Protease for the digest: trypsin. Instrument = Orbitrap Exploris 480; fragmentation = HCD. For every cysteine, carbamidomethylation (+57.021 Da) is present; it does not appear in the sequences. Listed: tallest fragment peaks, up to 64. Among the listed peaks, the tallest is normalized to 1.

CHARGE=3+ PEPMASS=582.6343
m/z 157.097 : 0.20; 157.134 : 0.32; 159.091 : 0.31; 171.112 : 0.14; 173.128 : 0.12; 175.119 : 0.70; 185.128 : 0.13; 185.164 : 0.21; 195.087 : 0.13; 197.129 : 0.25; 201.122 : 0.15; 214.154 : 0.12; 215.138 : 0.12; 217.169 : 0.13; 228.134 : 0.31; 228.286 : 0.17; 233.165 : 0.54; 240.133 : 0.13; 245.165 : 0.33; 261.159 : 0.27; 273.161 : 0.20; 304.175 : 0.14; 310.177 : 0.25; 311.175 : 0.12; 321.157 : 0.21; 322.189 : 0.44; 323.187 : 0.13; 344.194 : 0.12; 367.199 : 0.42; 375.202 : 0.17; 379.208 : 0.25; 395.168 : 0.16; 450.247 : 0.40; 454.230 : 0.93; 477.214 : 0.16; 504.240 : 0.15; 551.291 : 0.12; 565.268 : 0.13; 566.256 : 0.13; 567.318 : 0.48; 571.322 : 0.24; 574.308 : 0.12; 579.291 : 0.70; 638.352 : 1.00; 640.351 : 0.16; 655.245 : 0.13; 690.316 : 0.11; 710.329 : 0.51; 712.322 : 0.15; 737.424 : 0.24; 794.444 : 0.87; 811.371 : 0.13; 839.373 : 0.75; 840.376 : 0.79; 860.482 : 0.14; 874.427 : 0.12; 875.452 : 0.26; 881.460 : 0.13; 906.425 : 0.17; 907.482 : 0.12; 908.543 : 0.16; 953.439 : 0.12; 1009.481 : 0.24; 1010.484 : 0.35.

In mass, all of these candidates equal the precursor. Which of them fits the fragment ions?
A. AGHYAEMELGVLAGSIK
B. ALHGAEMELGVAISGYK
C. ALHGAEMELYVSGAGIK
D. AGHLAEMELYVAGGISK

The peptide is ALHGAEMELGVAISGYK (B). How many b and y ions does each candidate match? 0 for A, 15 for B, 8 for C and 6 for D.

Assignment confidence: near certain, 99%
Ions assigned:
ion	m/z
internal GV	157.097
a2	157.134
internal LG	171.112
internal IS-CO	173.128
b2	185.128
internal HG	195.087
internal IS	201.122
internal GVA	228.134
b3-H2O	304.175
y2	310.177
b3	322.189
y3	367.199
b4	379.208
internal HGAE	395.168
b5	450.247
y4	454.230
y5	567.318
b6	579.291
y6	638.352
b7	710.329
y7	737.424
y8	794.444
b8	839.373
b8 iso1	840.376
b10	1009.481